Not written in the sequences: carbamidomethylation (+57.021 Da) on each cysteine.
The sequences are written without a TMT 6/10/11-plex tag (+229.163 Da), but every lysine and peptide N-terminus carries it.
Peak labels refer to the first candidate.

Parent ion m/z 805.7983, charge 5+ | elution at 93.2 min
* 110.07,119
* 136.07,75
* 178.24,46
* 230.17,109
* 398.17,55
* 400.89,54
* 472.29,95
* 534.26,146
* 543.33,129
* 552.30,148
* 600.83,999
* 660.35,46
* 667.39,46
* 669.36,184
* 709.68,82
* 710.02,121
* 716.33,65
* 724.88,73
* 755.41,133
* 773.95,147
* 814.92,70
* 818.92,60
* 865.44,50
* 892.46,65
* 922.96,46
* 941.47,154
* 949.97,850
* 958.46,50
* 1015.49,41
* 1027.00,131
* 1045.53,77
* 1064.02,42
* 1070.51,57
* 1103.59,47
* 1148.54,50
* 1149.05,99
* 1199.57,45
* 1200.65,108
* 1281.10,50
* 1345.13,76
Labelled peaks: 534.26: y5+; 1103.59: y8+; 552.30: y8++; 1200.65: y9+; 600.83: y9++; 400.89: y9+++; 669.36: y10++; 814.92: y12++; 865.44: y13++; 922.96: y14++; 1015.49: y16++; 1064.02: y17++; 709.68: y17+++; 472.29: b2+; 543.33: b3+; 755.41: b5+; 941.47: b7+; 1070.51: b8+; 818.92: b13++; 892.46: b14++; 949.97: b15++; 1027.00: b17++; 1148.54: b19++; 660.35: y10-H2O++; 724.88: y11-NH3++; 398.17: int. DPGQ; 667.39: int. PPKD; 716.33: int. PRAEFD; 110.07: imm(H); 136.07: imm(Y); 230.17: tag ion; 710.02: y17+++ isotope; 1149.05: b19++ isotope
Top hit: LEAPDADELPRAEFDPGQDTYQHPPKDSSGQR
Probability correct: 99%
Also possible: none
Molecular formula: C168[13C]8H268N46[15N]2O60 | Theoretical neutral mass: 4023.9604 Da | Matched intensity: 90% | Bonds covered: 17 of 31 | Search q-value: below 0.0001 | Source protein: Aconitate hydratase, mitochondrial (ACO2, A0ABI8ADN6) | Position in protein: 531-562 | Organism: Felis catus | Order not shown by the fragments: L1-E2, P4-D5, A6-D7, L9-E13, Y21-Q22, P25-D27, S28-R32

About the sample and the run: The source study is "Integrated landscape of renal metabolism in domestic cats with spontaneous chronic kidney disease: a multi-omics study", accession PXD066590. This one is from Felis catus. Experimental condition: material: kidney cortex. The enzyme used for digestion was trypsin. Mass spectrometer used: Orbitrap Fusion Lumos.